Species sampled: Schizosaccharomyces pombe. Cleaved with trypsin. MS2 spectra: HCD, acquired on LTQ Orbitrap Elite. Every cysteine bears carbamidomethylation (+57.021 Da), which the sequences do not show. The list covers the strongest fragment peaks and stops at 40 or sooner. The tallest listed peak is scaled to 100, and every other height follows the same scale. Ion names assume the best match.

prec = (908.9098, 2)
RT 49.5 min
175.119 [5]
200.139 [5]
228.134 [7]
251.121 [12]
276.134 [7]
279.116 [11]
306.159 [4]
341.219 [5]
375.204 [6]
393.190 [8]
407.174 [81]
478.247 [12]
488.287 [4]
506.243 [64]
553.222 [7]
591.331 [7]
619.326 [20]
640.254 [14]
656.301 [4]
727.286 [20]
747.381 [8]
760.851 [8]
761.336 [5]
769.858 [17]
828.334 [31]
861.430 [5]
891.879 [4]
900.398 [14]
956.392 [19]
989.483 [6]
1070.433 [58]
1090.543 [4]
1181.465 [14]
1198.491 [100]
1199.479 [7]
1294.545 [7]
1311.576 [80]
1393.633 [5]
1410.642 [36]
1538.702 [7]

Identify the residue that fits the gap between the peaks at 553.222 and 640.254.
The step is 87.032; serine (S) has residue mass 87.032 and matches it.

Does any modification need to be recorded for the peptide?
No, nothing to report.

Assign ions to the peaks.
{"y1": 175.12, "int. QV-CO": 200.14, "int. QV": 228.13, "a2": 251.12, "int. FQ": 276.13, "b2": 279.12, "y2": 306.16, "int. QVI": 341.22, "int. FQV": 375.20, "y3": 393.19, "b3": 407.17, "a4": 478.25, "int. FQVI": 488.29, "b4": 506.24, "y4": 553.22, "a5": 591.33, "b5": 619.33, "y5": 640.25, "y6": 727.29, "b6": 747.38, "y13-H2O++": 760.85, "y13-NH3++": 761.34, "y13++": 769.86, "y7": 828.33, "b7": 861.43, "parent-NH3++": 900.40, "y8": 956.39, "b8": 989.48, "y9": 1070.43, "b9": 1090.54, "y10-NH3": 1181.47, "y10": 1198.49, "y11-NH3": 1294.55, "y11": 1311.58, "y12": 1410.64, "y13": 1538.70}

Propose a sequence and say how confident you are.
MFQVIQNQTSSCSMR
Assignment confidence: very high